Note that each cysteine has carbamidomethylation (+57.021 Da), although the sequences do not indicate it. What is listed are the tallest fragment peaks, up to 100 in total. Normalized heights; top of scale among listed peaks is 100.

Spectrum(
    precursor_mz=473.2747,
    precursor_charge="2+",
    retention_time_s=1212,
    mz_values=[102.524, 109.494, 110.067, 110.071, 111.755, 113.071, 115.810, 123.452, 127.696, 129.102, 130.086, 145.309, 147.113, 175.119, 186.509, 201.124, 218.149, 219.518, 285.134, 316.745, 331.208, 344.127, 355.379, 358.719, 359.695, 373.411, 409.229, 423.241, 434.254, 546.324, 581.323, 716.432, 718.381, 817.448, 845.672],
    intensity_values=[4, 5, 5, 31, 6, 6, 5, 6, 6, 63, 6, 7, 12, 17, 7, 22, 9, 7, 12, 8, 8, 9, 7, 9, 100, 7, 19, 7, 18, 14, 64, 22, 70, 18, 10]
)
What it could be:
1. KVHFKMR 99%
Elemental formula: C43H72N14O8S; Monoisotopic mass: 944.5378 Da; Intensity explained: 56%; Bond coverage: 5 of 6; Source protein: cytochrome-c oxidase (Fjoh_1640, A5FJE3); Species: Flavobacterium johnsoniae; Precursor neutral mass: 944.535 Da
Fragment matches: imm H = 110.071, y1 = 175.119, int HF = 285.134, y5²⁺ = 359.695, y6²⁺ = 409.229, y3 = 434.254, y4 = 581.323, y5 = 718.381, y6 = 817.448

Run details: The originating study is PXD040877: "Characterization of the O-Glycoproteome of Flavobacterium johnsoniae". Species: Flavobacterium johnsoniae UW101. Experimental condition: strain: UW101; extract: SDS-PAGE gel bands, trypsin digest. Proteolysis: trypsin. These spectra were measured on Orbitrap Fusion Lumos.